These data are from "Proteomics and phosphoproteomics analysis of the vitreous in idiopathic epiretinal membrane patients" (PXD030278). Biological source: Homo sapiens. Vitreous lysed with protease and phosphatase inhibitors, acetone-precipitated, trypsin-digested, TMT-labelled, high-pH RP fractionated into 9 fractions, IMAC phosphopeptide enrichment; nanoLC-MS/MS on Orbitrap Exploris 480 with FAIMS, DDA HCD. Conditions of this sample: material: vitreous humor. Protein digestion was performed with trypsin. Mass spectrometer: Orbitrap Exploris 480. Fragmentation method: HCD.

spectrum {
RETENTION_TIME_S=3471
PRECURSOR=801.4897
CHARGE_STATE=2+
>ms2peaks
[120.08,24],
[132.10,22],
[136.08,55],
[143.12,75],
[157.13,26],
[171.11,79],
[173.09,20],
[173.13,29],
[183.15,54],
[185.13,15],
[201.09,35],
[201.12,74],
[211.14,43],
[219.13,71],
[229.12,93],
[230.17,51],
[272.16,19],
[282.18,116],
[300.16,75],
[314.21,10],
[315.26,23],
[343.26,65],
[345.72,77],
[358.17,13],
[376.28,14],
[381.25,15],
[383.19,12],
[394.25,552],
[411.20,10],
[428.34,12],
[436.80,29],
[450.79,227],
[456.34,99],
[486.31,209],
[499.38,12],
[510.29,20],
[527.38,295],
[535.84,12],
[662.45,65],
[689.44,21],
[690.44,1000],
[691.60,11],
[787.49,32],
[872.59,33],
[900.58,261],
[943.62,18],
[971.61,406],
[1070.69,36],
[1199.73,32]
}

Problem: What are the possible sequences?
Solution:
1. (+229.16)-LIAYPIAVEALSL, high, 99%

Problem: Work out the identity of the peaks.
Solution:
| m/z | ion |
|---|---|
| 690.44 | b4 |
| 971.61 | b7 |
| 527.38 | b3 |
| 900.58 | b6 |
| 282.18 | int. PIA |
| 456.34 | b2 |
| 229.12 | int. VE |
| 171.11 | int. AV |
| 143.12 | int. AV-CO |
| 300.16 | int. AVE |
| 201.12 | y2-H2O |
| 219.13 | y2 |
| 662.45 | a4 |
| 343.26 | b1 |
| 136.08 | imm. Y |
| 183.15 | int. PI-CO |
| 230.17 | tag ion |
| 211.14 | int. PI |
| 1070.69 | b8 |
| 201.09 | int. EA |
| 872.59 | a6 |
| 1199.73 | b9 |
| 787.49 | b5 |
| 157.13 | int. IA-CO |
| 315.26 | a1 |
| 132.10 | y1 |
| 173.09 | int. EA-CO |
| 510.29 | int. PIAVE |
| 272.16 | int. ALS |
| 943.62 | a7 |
| 381.25 | int. PIAV |
| 185.13 | int. IA |
| 428.34 | a2 |
| 499.38 | a3 |
| 314.21 | y3-H2O |

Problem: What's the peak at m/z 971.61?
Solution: The peak at m/z 971.61 is b7: the first 7 residues (LIAYPIA), charge 1+.

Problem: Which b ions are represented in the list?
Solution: b1, b2, b3, b4, b5, b6, b7, b8 and b9.

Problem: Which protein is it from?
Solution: Maltose/maltodextrin-binding periplasmic protein (malE, P0AEX9, Escherichia coli), residues 129 to 141.